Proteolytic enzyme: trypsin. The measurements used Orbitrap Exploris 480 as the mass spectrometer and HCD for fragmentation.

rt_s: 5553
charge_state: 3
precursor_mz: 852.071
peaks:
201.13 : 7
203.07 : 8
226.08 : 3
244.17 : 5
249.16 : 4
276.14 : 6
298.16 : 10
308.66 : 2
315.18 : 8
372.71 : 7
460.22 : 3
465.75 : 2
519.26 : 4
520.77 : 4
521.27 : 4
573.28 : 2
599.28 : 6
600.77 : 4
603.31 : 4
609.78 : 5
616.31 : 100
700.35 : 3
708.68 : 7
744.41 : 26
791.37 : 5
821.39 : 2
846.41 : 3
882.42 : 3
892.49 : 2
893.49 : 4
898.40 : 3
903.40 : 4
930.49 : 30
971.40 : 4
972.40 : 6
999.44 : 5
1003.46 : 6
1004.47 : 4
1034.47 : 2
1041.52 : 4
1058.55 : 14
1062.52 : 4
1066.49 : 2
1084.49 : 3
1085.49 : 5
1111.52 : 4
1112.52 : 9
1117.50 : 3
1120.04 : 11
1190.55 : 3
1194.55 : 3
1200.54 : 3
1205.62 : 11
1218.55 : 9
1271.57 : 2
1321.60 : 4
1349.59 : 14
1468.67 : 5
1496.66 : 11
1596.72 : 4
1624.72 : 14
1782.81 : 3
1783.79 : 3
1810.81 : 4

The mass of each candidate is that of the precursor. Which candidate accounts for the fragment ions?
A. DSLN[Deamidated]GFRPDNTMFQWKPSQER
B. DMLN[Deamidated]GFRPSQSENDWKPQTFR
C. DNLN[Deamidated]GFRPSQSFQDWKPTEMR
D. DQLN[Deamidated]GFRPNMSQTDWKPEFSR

DSLN[Deamidated]GFRPDNTMFQWKPSQER (A).

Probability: 98%
Ion assignments: 519.26 y4; 616.31 y5; 308.66 y5(2+); 744.41 y6; 372.71 y6(2+); 930.49 y7; 465.75 y7(2+); 1058.55 y8; 1205.62 y9; 603.31 y9(2+); 882.42 y14(2+); 1062.52 y17(2+); 1120.04 y18(2+); 203.07 b2; 791.37 b7; 1003.46 b9; 1117.50 b10; 1218.55 b11; 609.78 b11(2+); 1349.59 b12; 1496.66 b13; 1624.72 b14; 1810.81 b15; 1190.55 b20(2+); 599.28 y5-NH3; 1041.52 y8-NH3; 520.77 y8-H2O(2+); 521.27 y8-NH3(2+); 1111.52 y18-NH3(2+); 1200.54 b11-H2O; 600.77 b11-H2O(2+); 1321.60 a12; 1468.67 a13; 1596.72 a14; 1782.81 a15; 201.13 internal SL; 276.14 internal FQ; 315.18 internal WK